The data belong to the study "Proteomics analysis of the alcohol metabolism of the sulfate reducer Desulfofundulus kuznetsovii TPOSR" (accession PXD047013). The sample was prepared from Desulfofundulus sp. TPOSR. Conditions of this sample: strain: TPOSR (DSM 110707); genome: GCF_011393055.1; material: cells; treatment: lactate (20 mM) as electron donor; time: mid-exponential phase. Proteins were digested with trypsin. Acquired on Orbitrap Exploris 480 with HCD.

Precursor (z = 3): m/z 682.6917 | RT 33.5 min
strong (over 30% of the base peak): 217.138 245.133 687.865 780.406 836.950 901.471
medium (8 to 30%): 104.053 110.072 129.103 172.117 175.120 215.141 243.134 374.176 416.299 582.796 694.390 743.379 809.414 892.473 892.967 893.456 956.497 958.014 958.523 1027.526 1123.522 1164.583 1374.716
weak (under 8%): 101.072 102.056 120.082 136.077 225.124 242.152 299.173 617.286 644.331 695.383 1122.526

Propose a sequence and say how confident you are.
MLELGQPLHAFDYDRLK, 0.99

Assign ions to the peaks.
101.072 is imm Q, 102.056 is imm E, 104.053 is imm M, 110.072 is imm H, 120.082 is imm F, 129.103 is y1-H2O, 136.077 is imm Y, 215.141 is internal LE-CO, 217.138 is a2, 225.124 is internal LE-H2O, 243.134 is internal LE, 245.133 is b2, 299.173 is internal LGQ, 374.176 is b3, 416.299 is y3, 582.796 is y9^2+, 687.865 is y11^2+, 694.390 is y5, 743.379 is y12-NH3^2+, 780.406 is y13^2+, 809.414 is y6, 836.950 is y14^2+, 901.471 is y15^2+, 956.497 is y7, 958.014 is y16^2+, 958.523 is y16^2+ isotope, 1027.526 is y8, 1164.583 is y9, 1374.716 is y11

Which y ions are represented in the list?
y3, y5, y6, y7, y8, y9, y11, y13, y14, y15 and y16.